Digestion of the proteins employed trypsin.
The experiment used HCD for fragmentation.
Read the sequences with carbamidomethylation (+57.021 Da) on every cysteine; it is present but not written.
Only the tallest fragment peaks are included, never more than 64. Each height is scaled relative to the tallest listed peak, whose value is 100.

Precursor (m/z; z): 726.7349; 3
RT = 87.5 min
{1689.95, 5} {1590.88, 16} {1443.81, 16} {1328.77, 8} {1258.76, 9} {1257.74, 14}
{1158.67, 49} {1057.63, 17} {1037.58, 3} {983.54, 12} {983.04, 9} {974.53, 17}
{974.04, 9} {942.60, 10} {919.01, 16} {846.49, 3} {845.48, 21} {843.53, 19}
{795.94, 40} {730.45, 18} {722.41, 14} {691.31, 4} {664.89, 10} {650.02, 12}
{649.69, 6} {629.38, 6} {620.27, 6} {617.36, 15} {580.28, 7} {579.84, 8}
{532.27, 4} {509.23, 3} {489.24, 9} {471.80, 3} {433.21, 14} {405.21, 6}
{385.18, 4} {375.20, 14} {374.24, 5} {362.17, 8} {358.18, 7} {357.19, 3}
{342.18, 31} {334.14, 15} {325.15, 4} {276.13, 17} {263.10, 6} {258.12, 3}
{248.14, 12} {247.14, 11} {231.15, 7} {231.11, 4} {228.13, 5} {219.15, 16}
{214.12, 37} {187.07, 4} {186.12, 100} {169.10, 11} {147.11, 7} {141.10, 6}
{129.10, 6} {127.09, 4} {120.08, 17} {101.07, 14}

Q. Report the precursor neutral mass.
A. First m/z − 1.00728, then × 3: 2177.183 Da.

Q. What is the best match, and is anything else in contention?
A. NVQFVFDAVTDVIIKN[Deamidated]NLK - probable

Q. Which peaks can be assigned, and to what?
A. immonium Q at 101.07; immonium F at 120.08; y1-18 at 129.10; y1 at 147.11; a2 at 186.12; internal DA at 187.07; b2 at 214.12; internal FV-28 at 219.15; internal VQ at 228.13; internal FV at 247.14; internal QF-28 at 248.14; internal FD at 263.10; internal QF at 276.13; b3-17 at 325.15; internal FDA at 334.14; b3 at 342.18; internal VFD at 362.17; y3 at 374.24; internal VQF at 375.20; internal VFDA at 433.21; y8^2 at 471.80; b4 at 489.24; y10^2 at 579.84; y5 at 617.36; y11^2 at 629.38; y12^2 at 664.89; y13^2 at 722.41; y6 at 730.45; y14^2 at 795.94; y7 at 843.53; b15^2 at 845.48; y16^2 at 919.01; y8 at 942.60; y17-18^2 at 974.04; y17-17^2 at 974.53; y17^2 at 983.04; y17^2 M+1 at 983.54; y9 at 1057.63; y10 at 1158.67; y11 at 1257.74; y12 at 1328.77; y13 at 1443.81; y14 at 1590.88

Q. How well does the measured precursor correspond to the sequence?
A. The theoretical m/z is 726.7317, which gives an error of +4.4 ppm.

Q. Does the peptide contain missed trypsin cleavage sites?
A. 1, after K15.

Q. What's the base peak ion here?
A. The peak at m/z 186.12 is a2: the first 2 residues (NV), charge 1+, minus CO.